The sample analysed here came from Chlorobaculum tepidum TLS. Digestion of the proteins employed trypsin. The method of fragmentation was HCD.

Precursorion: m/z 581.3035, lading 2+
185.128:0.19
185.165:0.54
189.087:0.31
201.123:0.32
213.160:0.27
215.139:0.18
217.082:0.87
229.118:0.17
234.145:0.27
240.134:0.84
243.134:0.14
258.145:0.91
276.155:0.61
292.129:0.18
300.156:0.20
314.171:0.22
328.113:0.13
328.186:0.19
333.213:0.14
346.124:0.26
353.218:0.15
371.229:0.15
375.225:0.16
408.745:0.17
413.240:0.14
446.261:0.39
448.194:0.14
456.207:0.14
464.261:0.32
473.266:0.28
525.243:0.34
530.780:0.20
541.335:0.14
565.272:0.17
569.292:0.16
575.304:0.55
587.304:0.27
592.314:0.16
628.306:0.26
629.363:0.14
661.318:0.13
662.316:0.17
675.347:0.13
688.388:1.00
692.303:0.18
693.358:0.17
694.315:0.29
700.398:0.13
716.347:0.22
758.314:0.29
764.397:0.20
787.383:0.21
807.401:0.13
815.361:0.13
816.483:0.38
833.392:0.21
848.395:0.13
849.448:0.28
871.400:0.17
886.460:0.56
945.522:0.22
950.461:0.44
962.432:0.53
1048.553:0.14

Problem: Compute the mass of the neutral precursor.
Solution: Take the m/z, subtract 1.00728, multiply what remains by 2, and you get 1160.592 Da.

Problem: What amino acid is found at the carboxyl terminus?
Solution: Lysine [K].

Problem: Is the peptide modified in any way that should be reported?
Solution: None to report.

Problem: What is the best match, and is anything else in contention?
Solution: TDEKIEAVEK
Assignment confidence: 0.99

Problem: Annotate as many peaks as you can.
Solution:
276.16: y2+
375.23: y3+
446.26: y4+
575.30: y5+
688.39: y6+
816.48: y7+
408.75: y7++
945.52: y8+
473.27: y8++
530.78: y9++
217.08: b2+
346.12: b3+
587.30: b5+
716.35: b6+
787.38: b7+
886.46: b8+
258.15: y2-H2O+
464.26: y8-H2O++
328.11: b3-H2O+
456.21: b4-H2O+
569.29: b5-H2O+
189.09: a2+
201.12: int(VE-CO)
215.14: int(IE-CO)
229.12: int(VE)
243.13: int(IE)
300.16: int(EAV)
314.17: int(IEA)
353.22: int(EKI-H2O)
371.23: int(EKI)
413.24: int(IEAV)

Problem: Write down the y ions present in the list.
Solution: y2, y3, y4, y5, y6, y7, y8 and y9.

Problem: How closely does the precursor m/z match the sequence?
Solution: That is an error of 0.0 ppm, since the calculated m/z is 581.3035.

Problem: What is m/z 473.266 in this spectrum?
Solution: Identity of m/z 473.266: y8++ - the last 8 residues (EKIEAVEK), charge 2+.